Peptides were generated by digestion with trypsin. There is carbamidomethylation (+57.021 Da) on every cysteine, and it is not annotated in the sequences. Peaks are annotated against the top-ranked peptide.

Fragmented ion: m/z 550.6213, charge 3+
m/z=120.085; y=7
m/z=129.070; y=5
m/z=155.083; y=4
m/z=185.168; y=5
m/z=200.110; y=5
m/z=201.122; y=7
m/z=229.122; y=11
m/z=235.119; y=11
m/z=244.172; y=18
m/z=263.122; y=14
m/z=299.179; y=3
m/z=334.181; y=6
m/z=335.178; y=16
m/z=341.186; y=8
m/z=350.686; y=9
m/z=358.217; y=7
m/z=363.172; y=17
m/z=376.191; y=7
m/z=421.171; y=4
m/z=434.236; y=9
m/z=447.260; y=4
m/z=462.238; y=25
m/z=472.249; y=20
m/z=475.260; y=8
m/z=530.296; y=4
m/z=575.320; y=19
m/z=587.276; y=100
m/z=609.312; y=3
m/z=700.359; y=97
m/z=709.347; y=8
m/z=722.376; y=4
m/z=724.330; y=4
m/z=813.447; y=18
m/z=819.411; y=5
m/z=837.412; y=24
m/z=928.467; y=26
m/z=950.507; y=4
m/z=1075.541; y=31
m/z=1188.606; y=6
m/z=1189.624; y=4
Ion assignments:
y2: 244.172
y3: 358.217
y4: 472.249
y5: 587.276
y6: 700.359
y6 2+: 350.686
y7: 813.447
y8: 928.467
y9: 1075.541
y10: 1188.606
b2: 129.070
b3: 200.110
b4: 363.172
b5: 462.238
b6: 575.320
b7: 722.376
b8: 837.412
b9: 950.507
y3-NH3: 341.186
b8-H2O: 819.411
a4: 335.178
a5: 434.236
internal DI-CO: 201.122
internal DI: 229.122
internal AYV: 334.181
internal IFD: 376.191
internal AYVI: 447.260
internal VIFD: 475.260
y10 isotope: 1189.624
Best hit: GAAYVIFDIIDNNPK, 99%
Calculated mass: 1648.8461 Da
Precursor mass error: -2.4 ppm
Intensity explained: 89%
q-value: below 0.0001